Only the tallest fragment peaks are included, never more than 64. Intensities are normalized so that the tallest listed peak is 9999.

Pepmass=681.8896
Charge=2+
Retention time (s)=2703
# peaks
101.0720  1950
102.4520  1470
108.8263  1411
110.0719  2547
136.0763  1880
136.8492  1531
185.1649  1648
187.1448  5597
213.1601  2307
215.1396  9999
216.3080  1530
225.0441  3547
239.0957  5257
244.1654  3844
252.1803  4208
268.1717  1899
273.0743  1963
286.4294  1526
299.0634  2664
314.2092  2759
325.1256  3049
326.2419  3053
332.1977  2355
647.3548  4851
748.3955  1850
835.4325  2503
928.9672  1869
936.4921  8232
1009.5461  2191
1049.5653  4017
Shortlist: {"TLVITSTPASPNR(+6)": 0.99}
Modified residues: a heavy SILAC label on R13; Chemical formula: C52[13C]6H101N17O20; Explained intensity: 50%; Backbone bonds with an ion: 6 of 12; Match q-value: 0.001; Protein: Guanine nucleotide exchange factor for Rab-3A (RAB3IL1, Q8TBN0); Species: Homo sapiens; Measured neutral mass: 1361.765 Da
Fragment annotation: y6 at 647.3548 | y7 at 748.3955 | y8 at 835.4325 | y9 at 936.4921 | y10 at 1049.5653 | b2 at 215.1396 | b3 at 314.2092 | a2 at 187.1448 | internal-LV-CO at 185.1649 | internal-LV at 213.1601 | internal-LVI at 326.2419

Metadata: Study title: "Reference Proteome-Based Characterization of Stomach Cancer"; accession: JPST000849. Taxonomy: Homo sapiens. Sample details: strain: SNU-16; material: cells; health: stomach cancer; fraction: fraction 6. Proteins were digested with trypsin. Spectra were acquired by HCD fragmentation; the instrument was Q Exactive.